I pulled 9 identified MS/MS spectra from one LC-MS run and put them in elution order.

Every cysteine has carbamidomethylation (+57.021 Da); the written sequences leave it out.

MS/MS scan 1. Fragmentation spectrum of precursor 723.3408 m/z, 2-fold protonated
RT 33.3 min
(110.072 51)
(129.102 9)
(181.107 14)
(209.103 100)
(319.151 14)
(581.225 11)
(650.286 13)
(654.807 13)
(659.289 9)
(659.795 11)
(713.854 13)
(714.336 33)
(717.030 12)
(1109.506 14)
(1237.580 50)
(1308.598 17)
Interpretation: HAQEDESGRAFAK
P(correct): 0.90
Explained peaks:
b2 209.103
Imm-H 110.072
y11 1237.580
precursor-H2O 2+ 714.336
y12 1308.598
y10 1109.506
b3-H2O 319.151
a2 181.107
y12 2+ 654.807
b12 2+ 650.286
b5 581.225
y1-H2O 129.102

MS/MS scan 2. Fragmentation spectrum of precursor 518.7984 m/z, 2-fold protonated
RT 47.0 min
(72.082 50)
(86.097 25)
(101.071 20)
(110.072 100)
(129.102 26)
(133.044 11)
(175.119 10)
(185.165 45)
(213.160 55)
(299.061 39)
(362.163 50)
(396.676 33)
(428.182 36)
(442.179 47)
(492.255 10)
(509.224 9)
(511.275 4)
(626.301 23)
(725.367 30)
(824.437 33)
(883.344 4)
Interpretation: VLVVDQHAR
P(correct): 0.99
Explained peaks:
Imm-H 110.072
b2 213.160
Imm-V 72.082
a2 185.165
y7 824.437
y6 725.367
Imm-L/I 86.097
y5 626.301
Imm-Q 101.071
y1 175.119
y4 511.275

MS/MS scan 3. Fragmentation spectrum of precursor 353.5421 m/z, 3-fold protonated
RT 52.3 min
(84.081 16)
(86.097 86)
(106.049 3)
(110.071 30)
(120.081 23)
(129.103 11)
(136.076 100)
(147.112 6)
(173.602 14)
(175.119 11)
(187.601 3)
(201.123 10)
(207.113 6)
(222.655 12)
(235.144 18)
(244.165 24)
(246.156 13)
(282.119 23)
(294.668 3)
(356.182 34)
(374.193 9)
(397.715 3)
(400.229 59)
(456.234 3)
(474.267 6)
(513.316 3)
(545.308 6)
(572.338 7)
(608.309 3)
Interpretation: HVHLTLNPK
P(correct): 0.99
Explained peaks:
Imm-L/I 86.097
b3-H2O 356.182
Imm-H 110.071
y2 244.165
Imm-K-NH3 84.081
y1-H2O 129.103
b3 374.193
y5 572.338
y1 147.112
b3 2+ 187.601
b5 2+ 294.668

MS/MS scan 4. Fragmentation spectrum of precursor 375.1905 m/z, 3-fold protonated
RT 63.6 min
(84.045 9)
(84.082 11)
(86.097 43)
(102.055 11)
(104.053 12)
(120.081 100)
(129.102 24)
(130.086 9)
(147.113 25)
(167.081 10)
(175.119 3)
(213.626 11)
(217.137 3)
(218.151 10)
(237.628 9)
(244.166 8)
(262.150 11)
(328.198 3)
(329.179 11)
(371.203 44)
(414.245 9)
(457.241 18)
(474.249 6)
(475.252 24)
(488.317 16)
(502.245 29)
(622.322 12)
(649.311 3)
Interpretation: VRDMFEQAK
P(correct): 0.99
Explained peaks:
b2-NH3 2+ 120.081
b3 371.203
b4 502.245
y1 147.113
y1-H2O 129.102
y4 475.252
y4-H2O 457.241
Imm-M 104.053
y5 622.322
Imm-E 102.055
Imm-K-NH3 84.082
y3-NH3 329.179
y2 218.151
Imm-E-H2O 84.045
y1-NH3 130.086
a4 474.249
b5 649.311
y3-H2O 328.198

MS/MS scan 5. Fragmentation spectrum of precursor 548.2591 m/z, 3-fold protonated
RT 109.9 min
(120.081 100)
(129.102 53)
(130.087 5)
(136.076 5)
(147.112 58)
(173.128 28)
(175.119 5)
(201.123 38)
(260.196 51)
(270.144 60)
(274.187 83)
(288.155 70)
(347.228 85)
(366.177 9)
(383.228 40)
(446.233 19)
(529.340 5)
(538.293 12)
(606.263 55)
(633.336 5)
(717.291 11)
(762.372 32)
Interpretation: LDHPGLEFQCGDVR
P(correct): 0.98
Explained peaks:
Imm-F 120.081
y2 274.187
y5 606.263
a2 201.123
b7 762.372
y4 446.233
y6-NH3 717.291
b3 366.177
b6 633.336
y1 175.119

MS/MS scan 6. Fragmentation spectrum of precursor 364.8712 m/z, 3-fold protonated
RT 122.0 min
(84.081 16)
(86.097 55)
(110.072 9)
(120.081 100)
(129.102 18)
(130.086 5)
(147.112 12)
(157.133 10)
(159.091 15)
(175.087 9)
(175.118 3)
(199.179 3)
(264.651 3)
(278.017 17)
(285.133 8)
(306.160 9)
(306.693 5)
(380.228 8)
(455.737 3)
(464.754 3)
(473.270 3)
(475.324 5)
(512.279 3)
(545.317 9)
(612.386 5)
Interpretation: FWFHLSKK
P(correct): 0.99
Explained peaks:
Imm-F 120.081
Imm-L/I 86.097
y1-H2O 129.102
Imm-K-NH3 84.081
Imm-W 159.091
y1 147.112
Imm-H 110.072
a2 306.160
int. FH 285.133
y6 2+ 380.228
y5 2+ 306.693
y4 475.324
y5 612.386
y1-NH3 130.086
y7 2+ 473.270
b7-H2O 2+ 464.754

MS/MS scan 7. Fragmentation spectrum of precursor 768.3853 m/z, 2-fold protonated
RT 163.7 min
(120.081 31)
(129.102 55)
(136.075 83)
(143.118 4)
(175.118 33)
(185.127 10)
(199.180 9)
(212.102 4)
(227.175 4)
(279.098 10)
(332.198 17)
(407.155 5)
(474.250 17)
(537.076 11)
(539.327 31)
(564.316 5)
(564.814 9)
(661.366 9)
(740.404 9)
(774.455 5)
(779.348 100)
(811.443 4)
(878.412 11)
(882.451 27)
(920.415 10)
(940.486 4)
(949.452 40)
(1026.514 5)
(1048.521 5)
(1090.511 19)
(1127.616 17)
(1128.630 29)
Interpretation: LLTCVAVPAFCER
P(correct): 0.99
Explained peaks:
y6 779.348
y8 949.452
y1 175.118
Imm-F 120.081
y7 878.412
a2 199.180
y9 1048.521
b2 227.175

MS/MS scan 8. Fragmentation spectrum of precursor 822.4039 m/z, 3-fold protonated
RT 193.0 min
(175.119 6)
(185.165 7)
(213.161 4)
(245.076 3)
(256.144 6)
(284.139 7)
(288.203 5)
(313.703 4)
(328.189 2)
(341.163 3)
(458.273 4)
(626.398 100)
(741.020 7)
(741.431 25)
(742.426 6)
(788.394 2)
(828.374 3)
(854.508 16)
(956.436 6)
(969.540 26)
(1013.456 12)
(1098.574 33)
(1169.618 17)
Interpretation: VLDEQGDAQGPWAEDIDPQILR
P(correct): 0.99
Explained peaks:
y5 626.398
y9 1098.574
y8 969.540
y6 741.431
y10 1169.618
y7 854.508
b10 1013.456
a2 185.165
int. PW 284.139
int. PW-CO 256.144
b9 956.436
y1 175.119
y2 288.203
y5 2+ 313.703
b2 213.161
int. GPW 341.163
b8 828.374
int. DE 245.076
b3 328.189

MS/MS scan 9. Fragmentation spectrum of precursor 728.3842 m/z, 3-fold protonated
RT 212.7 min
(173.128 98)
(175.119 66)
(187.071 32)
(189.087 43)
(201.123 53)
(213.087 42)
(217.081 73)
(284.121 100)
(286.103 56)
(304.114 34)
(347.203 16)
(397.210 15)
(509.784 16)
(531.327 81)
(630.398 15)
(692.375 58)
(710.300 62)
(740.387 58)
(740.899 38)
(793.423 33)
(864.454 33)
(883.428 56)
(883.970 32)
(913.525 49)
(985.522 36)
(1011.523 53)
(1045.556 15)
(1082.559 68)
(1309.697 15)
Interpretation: SESLSSIVAGGIAFATPEYRK
P(correct): 0.99
Explained peaks:
int. SL-CO 173.128
b2 217.081
y9 1082.559
y14 2+ 740.387
y5 692.375
b3-H2O 286.103
int. SL 201.123
y8 1011.523
a2 189.087
b3 304.114
y6 793.423
y7 864.454
y17 2+ 883.970
y12 1309.697
y6 2+ 397.210

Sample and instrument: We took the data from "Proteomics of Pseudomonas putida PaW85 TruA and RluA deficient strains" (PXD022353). Derived from Pseudomonas putida KT2440. Conditions of this sample: strain: PaW85 (KT2440 isogenic); material: whole cells; genotype: wild type; medium: M9 glucose + casamino acids; time: mid-log phase. Enzymatic digestion was performed using trypsin. What were the spectra measured on? LTQ Orbitrap XL.